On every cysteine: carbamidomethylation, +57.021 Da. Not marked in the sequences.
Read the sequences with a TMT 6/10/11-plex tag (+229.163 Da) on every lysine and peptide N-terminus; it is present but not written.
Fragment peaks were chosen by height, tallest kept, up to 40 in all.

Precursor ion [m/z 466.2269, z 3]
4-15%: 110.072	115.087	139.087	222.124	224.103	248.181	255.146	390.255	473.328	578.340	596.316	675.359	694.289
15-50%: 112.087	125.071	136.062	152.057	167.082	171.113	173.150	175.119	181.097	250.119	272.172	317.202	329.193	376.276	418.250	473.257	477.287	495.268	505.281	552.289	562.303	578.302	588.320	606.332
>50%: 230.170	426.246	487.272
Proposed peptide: STSTPTS[Phospho]PGPR (prob. 95%)
Mods: phosphorylation on S7
Formula: C52[13C]4H95N15[15N]O23P
Intensity explained: 62%
Protein match: Ataxin-2-like protein (ATXN2L, Q8WWM7)
Organism: Homo sapiens
Observed mass: 1395.659 Da
Residues whose order the peaks leave open: T6-S7
Explained peaks: 175.119 [y1] | 272.172 [y2] | 329.193 [y3] | 426.246 [y4] | 694.289 [y6] | 317.202 [b1] | 418.250 [b2] | 505.281 [b3] | 606.332 [b4] | 255.146 [y2-NH3] | 495.268 [y5-H3PO4] | 596.316 [y6-H3PO4] | 487.272 [b3-H2O] | 588.320 [b4-H2O] | 390.255 [a2] | 477.287 [a3] | 578.340 [a4] | 112.087 [immonium R-NH3] | 230.170 [cleaved tag]

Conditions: The sample analysed here came from Homo sapiens. Experimental condition: strain: MCF-7; material: cells; mixed conditions: estrogen; estrogen plus rapamycin. Measurements were performed with Q Exactive as the instrument.